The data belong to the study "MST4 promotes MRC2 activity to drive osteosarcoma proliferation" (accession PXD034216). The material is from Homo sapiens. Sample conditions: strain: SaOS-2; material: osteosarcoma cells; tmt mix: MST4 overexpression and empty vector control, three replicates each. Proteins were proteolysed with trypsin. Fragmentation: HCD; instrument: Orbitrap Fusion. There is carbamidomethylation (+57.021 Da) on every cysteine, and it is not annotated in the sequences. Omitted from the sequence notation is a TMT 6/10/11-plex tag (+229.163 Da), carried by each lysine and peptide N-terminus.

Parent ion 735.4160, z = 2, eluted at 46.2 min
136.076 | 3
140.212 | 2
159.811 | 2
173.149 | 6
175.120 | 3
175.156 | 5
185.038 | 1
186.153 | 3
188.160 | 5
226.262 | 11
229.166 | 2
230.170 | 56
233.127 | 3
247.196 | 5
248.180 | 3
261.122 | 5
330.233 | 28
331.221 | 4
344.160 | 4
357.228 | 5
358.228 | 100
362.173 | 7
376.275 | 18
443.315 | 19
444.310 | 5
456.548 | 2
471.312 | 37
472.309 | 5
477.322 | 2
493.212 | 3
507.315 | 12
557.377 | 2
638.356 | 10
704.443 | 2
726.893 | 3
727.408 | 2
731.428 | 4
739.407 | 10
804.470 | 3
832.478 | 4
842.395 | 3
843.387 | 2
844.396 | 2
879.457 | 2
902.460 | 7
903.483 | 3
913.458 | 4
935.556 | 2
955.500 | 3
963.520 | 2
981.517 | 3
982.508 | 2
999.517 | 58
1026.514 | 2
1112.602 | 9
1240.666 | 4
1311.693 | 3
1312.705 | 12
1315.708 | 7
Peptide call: QIPYTMMK [very high]
Modifications: only the fixed ones
Elemental formula: C61[13C]8H114N12[15N]2O16S2
Monoisotopic mass: 1468.8188 Da
Error: -0.9 ppm
Share of listed intensity explained: 75%
Bond coverage: 7 of 7
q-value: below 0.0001
Taxon: Homo sapiens
Precursor neutral mass: 1468.817 Da
Order not fixed by the main ion series: none
Peak annotations: b1 358.228, y6 999.517, tag ion 230.170, b2 471.312, a1 330.233, a2 443.315, y1 376.275, y2 507.315, y3 638.356, y4 739.407, y7 1112.602, int. PYT 362.173, y5 902.460, int. PY 261.122, b5 832.478, b4 731.428, int. PYT-H2O 344.160, int. PYTM 493.212, int. PY-CO 233.127, immonium Y 136.076, y6-H2O 981.517, b6 963.520